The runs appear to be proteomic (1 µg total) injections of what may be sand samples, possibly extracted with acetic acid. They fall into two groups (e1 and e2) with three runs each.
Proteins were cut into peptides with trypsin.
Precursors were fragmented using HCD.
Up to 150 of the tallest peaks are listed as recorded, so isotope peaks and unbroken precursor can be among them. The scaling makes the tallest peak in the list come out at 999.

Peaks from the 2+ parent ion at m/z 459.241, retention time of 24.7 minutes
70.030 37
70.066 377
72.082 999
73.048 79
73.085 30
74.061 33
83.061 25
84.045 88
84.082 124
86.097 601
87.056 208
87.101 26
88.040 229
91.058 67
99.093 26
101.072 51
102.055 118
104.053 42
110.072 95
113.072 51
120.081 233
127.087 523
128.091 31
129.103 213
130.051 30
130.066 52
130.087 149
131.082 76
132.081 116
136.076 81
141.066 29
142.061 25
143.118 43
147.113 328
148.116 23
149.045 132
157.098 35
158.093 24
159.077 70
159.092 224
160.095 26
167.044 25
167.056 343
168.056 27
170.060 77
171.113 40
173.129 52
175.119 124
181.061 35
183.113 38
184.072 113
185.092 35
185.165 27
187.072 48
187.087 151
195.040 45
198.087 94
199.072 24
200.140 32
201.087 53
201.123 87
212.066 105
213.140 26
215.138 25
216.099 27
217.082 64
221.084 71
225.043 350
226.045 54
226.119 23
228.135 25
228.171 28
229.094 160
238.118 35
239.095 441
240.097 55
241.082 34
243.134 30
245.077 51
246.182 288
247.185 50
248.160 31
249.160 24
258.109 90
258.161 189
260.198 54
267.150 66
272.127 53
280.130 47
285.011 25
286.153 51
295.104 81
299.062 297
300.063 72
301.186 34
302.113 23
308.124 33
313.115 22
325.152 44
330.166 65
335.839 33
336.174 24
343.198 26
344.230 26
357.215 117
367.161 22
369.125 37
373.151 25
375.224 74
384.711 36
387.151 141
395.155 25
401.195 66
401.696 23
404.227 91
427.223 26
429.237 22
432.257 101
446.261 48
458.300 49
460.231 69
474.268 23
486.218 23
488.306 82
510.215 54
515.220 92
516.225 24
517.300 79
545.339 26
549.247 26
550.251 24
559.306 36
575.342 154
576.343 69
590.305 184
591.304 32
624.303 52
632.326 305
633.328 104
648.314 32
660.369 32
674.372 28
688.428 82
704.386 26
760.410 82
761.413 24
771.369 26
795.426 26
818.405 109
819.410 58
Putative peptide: VWDAAEVK
Match probability: 99%
Modified residues: none; Calculated mass: 916.4654 Da; Explained intensity: 33%; Measured neutral mass: 916.467 Da; Stretches of unproven order: none
Assigned peaks:
y(1) 147.113
y(2) 246.182
y(3) 375.224
y(4) 446.261
y(5) 517.300
y(6) 632.326
y(7) 818.405
b(2) 286.153
b(7) 771.369
y(1)-18 129.103
y(1)-17 130.087
y(2)-18 228.171
y(3)-18 357.215
y(4)-17 429.237
y(7)-17^2 401.195
a(2) 258.161
internal-DAA 258.109
internal-AAE 272.127
internal-WDA 373.151
internal-DAAE 387.151
Imm-V 72.082
Imm-E-18 84.045
Imm-K-17 84.082
Imm-D 88.040
Imm-E 102.055
Imm-W 159.092
Imm-V iso1 73.085
y(1) iso1 148.116
Imm-W iso1 160.095
y(2) iso1 247.185
y(7)-17^2 iso1 401.696
y(6) iso1 633.328
y(7) iso1 819.410